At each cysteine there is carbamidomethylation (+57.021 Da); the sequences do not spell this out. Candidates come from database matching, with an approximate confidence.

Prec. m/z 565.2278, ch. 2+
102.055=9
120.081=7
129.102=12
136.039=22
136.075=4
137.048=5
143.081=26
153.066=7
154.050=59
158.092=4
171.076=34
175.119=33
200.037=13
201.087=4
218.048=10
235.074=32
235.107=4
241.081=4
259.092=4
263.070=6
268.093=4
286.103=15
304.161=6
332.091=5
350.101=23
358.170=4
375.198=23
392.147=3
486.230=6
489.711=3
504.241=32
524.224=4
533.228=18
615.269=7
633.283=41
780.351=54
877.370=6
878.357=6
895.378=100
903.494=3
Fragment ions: 175.119 [y(1) +R], 304.161 [y(2) +E], 375.198 [y(3) +A], 504.241 [y(4) +E], 633.283 [y(5) +E], 780.351 [y(6) +F], 895.378 [y(7) +D], 235.074 [b(2) +SM[+15.9949]], 350.101 [b(3) +D], 158.092 [y(1)-NH3], 358.170 [y(3)-NH3], 486.230 [y(4)-H2O], 615.269 [y(5)-H2O], 877.370 [y(7)-H2O], 878.357 [y(7)-NH3], 171.076 [b(2)-CH4SO], 286.103 [b(3)-CH4SO], 332.091 [b(3)-H2O], 533.228 [p-CH4SO++], 201.087 [internal-EA], 241.081 [internal-EE-H2O], 259.092 [internal-EE], 263.070 [internal-M[+15.9949]D], 392.147 [internal-DFE], 102.055 [immonium E], 120.081 [immonium F]
Possible sequences:
1. SM[+15.9949]DFEEAER (confidence 0.99)
Precursor mass error: +1.5 ppm
Intensity explained: 73%
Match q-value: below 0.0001
Protein: Thioredoxin-like protein 1 (TXNL1, O43396)
Position in protein: 203-211
Precursor neutral mass: 1128.441 Da
Order not shown by the fragments: S1-M2

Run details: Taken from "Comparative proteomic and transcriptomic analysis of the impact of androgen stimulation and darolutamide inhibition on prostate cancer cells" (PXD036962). This sample is of Homo sapiens origin. Sample details: strain: VCaP; material: prostate cancer cell line. Protein cleavage by trypsin. Fragmentation by HCD; spectra measured on Q Exactive Plus.